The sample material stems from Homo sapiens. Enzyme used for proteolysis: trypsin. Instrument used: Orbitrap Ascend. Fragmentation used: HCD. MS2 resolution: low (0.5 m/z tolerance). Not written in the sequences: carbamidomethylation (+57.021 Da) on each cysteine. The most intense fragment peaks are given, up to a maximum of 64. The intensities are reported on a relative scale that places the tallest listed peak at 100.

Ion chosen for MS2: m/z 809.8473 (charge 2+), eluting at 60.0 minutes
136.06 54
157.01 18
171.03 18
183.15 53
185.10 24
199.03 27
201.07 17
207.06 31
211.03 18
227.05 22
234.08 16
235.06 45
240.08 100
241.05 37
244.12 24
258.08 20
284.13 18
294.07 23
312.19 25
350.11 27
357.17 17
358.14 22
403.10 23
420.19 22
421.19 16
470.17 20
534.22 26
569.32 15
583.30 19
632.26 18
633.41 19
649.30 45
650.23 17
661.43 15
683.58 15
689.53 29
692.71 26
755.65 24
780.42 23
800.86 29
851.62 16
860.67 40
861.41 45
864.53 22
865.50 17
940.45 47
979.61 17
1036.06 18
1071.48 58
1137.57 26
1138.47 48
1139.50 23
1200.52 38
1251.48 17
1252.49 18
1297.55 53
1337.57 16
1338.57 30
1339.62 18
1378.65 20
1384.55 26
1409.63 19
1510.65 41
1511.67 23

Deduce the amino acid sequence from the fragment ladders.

Precursor: m/z 809.8473; charge: 2+; neutral mass: 1617.680 Da.

Stepping through the y ions from the C-terminus, beginning from water plus a proton (19.018):
y ion 185.10: +166.08 = an open gap
y ion 534.22: +349.12 = a gap that could be W + Y
y ion 633.41: +99.19 = V
y ion 780.42: +147.01 = F
y ion 940.45: +160.03 = C(+57.02)
y ion 1071.48: +131.03 = M
y ion 1200.52: +129.04 = E
y ion 1297.55: +97.03 = P
y ion 1384.55: +87.00 = S
Subtracting the last y ion from MH+: 234.14 = a gap that could be A + Y, or F + S, or H + P, or M(+15.99) + S

So far the sequence reads [gap 234.14]SPEMCFV[gap 349.12][gap 166.08], with masses in place of the unread parts.

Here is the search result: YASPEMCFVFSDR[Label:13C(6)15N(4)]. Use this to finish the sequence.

234.14 Da is YA, whose residues add up to 234.100.
349.12 Da is FSD, whose residues add up to 349.127.
166.08 Da is R[Label:13C(6)15N(4)], whose residues add up to 166.109.
Its calculated mass is 1617.683 Da, and the precursor gives 1617.680.

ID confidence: 99%
Annotated peaks:
y1	185.10
y4	534.22
y5	633.41
y6	780.42
y7	940.45
y8	1071.48
y9	1200.52
y10	1297.55
y10++	649.30
y11	1384.55
y11++	692.71
b2	235.06
a2	207.06
a3	294.07
precursor-H2O++	800.86